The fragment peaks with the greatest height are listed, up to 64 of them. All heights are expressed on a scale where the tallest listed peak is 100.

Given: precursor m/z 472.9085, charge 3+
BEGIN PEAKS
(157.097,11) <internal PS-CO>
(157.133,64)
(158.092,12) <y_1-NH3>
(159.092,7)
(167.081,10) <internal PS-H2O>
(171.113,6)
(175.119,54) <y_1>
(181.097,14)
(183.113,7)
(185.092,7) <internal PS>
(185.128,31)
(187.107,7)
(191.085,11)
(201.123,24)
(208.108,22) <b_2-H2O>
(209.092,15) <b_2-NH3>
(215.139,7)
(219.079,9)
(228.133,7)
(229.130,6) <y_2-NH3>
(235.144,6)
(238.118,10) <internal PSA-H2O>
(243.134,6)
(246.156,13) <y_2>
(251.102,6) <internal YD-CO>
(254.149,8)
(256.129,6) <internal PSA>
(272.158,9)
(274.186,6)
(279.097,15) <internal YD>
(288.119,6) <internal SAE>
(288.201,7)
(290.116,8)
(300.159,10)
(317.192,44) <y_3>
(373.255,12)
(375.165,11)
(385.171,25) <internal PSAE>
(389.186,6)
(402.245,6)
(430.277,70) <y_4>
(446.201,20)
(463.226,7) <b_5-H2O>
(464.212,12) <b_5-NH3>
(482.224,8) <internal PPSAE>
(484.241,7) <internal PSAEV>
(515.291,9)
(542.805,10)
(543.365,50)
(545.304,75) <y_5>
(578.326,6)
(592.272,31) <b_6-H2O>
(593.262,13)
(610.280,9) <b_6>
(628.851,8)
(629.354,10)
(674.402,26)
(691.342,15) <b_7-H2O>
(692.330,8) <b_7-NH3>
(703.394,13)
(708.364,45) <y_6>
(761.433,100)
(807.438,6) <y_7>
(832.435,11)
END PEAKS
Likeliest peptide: QPPSAEVYDLAAR
Probability: 0.99
Alternative assignments: -
PTMs: none | Calculated monoisotopic mass: 1415.7045 Da | Precursor error: -0.6 ppm | Bond coverage: 7 of 12 | Measured neutral mass: 1415.704 Da
Apparently also in the isolation window: ALSMAVVVR (2+), giving b_2 185.128, b_3 272.158, y_2 274.186, y_3 373.255, y_5 543.365, y_6 674.402, y_7 761.433

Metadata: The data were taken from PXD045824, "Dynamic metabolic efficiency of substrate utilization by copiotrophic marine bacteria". Species listed for the study: Alteromonas macleodii and Ruegeria pomeroyi DSS-3. Sample details: strain: DSS-3; material: cells; medium: acetate. Proteolysis: trypsin. Instrument | Orbitrap Fusion.